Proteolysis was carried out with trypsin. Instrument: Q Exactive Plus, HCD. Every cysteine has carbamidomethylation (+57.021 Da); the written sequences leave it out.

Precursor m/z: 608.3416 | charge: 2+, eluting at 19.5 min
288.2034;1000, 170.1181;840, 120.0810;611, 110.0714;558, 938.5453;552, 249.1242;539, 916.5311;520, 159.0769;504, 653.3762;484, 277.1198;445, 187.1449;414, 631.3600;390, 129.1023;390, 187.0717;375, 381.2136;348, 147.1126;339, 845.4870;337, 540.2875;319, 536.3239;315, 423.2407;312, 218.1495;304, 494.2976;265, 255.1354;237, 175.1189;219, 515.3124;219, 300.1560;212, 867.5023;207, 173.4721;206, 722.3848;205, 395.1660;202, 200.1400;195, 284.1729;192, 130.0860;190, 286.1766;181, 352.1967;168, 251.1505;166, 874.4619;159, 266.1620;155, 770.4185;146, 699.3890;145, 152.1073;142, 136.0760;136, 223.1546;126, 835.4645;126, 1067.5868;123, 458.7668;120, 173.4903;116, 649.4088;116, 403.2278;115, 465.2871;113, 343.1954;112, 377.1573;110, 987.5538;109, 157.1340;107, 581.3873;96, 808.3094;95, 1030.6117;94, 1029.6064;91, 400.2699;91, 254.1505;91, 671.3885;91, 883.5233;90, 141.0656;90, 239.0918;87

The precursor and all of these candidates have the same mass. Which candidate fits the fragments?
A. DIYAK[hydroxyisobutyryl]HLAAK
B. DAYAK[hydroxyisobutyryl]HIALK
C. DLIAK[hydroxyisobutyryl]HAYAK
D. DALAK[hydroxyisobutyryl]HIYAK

The answer is DALAK[hydroxyisobutyryl]HIYAK, option D. Ion types: b and y; matched: 3 for A, 5 for B, 6 for C and 15 for D.

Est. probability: 0.90
Marked peaks: immonium H 110.0714, y1-H2O 129.1023, y1-NH3 130.0860, immonium Y 136.0760, y1 147.1126, a2 159.0769, b2 187.0717, y2-H2O 200.1400, y2 218.1495, b3 300.1560, y3 381.2136, y6++ 423.2407, y7++ 458.7668, y4 494.2976, y8++ 515.3124, y5 631.3600, b6 722.3848, b7 835.4645, y6 845.4870, y7 916.5311, y8 1029.6064, y8 13C 1030.6117